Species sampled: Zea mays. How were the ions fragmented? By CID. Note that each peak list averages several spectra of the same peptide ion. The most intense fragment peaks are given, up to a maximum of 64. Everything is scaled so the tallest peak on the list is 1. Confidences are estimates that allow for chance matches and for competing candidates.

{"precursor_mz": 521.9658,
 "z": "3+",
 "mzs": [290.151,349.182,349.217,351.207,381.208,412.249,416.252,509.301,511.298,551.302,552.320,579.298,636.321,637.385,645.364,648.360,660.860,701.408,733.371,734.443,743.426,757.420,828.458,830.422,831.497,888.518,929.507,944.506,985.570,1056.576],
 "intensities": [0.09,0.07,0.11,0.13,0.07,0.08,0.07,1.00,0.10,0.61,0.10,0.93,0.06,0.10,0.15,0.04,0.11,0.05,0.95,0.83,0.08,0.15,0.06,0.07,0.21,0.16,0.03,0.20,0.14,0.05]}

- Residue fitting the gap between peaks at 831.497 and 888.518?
  The observed gap, 57.021, agrees with the residue mass of glycine (G), 57.021.

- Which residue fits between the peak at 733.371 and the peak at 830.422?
  The gap comes to 97.051. The residue that fits is proline (P), residue mass 97.053.

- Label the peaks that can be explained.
  y4: 412.249
y5: 509.301
y7: 734.443
y8: 831.497
y8²⁺: 416.252
y9: 888.518
y10: 985.570
b3: 351.207
b5: 579.298
b5²⁺: 290.151
b7: 733.371
b8: 830.422
b13²⁺: 660.860
a5: 551.302
internal PGPP: 349.182

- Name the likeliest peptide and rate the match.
  PRPPMPGPPKPPAPK
Posterior probability: 99%
Could also be: nothing close

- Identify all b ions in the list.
  b3, b5, b7, b8 and b13.

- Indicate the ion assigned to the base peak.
  That peak, m/z 509.301, is y5: the last 5 residues (PPAPK), charge 1+.

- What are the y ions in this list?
  y4, y5, y7, y8, y9 and y10.

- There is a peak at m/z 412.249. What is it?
  m/z 412.249, ion y4, the last 4 residues (PAPK), charge 1+.